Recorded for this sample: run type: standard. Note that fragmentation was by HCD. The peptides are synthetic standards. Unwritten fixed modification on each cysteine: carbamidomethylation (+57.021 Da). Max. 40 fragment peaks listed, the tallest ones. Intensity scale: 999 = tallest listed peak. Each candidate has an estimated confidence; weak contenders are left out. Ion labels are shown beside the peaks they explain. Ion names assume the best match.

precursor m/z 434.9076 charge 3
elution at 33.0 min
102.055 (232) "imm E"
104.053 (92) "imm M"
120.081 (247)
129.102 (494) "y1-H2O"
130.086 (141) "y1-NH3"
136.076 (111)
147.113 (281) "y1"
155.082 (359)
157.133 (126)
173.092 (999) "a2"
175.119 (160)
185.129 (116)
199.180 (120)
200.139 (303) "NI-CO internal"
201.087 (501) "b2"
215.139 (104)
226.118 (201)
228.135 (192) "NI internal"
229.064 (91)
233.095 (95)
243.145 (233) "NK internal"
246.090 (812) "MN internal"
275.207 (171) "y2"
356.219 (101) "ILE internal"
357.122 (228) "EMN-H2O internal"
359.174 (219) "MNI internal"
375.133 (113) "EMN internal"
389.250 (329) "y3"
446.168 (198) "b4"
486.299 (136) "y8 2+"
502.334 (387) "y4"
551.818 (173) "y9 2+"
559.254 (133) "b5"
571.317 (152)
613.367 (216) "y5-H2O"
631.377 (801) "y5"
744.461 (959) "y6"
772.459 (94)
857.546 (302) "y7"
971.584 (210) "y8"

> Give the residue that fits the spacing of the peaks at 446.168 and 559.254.
A residue mass of 113.084, that of leucine or isoleucine (L/I), matches the observed gap of 113.086.

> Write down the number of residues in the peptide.
It has 11 residues.

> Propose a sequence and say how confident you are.
AEMNILEINKK (very strong)

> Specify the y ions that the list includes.
y1, y2, y3, y4, y5, y6, y7, y8 and y9.

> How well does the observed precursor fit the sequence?
Theoretical m/z 434.9077; mass error -0.3 ppm.